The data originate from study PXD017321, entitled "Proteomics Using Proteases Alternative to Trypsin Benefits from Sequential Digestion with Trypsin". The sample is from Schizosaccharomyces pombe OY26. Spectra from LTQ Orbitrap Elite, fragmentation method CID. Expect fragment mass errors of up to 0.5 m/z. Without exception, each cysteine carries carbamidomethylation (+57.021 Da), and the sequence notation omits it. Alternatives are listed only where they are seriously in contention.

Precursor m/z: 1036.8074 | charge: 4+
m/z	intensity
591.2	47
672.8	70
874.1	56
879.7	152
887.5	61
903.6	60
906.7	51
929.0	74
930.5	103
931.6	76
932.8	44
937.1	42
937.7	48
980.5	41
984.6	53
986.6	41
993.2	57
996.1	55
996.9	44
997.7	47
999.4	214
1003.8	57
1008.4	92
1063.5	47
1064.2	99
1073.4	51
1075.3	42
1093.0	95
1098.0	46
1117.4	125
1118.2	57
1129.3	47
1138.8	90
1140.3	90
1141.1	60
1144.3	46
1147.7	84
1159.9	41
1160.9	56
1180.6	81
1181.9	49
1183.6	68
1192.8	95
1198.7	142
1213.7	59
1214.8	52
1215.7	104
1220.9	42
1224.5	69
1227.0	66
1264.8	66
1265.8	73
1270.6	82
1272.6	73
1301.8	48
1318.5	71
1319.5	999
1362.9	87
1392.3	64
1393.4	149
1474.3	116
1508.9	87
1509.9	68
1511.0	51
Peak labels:
  879.7 y22+++
  930.5 y8
  931.6 y8 M+1
  984.6 b8
  1093.0 y18++
  1140.3 y19-H2O++
  1180.6 b10-H2O
  1198.7 b10
  1213.7 y20++
  1270.6 y21++
  1392.3 y23++
  1474.3 y24++
  1508.9 b12
Top hit: DQINRPIFLTYFPLEIKSFYMKRVVDRPELTESV, 90%
Mods: none | Molecular formula: C192H299N47O53S | Theoretical neutral mass: 4143.1867 Da | Mass error: +3.3 ppm | Backbone bonds with an ion: 8 of 33 | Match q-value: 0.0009 | Protein match: Probable asparagine--tRNA ligase, cytoplasmic (nrs1, O94567) | Residues: 449-482 | Neutral mass: 4143.200 Da | Order taken from the database: D1-F8, L9-T10, E15-I16, K17-D26, R27-V34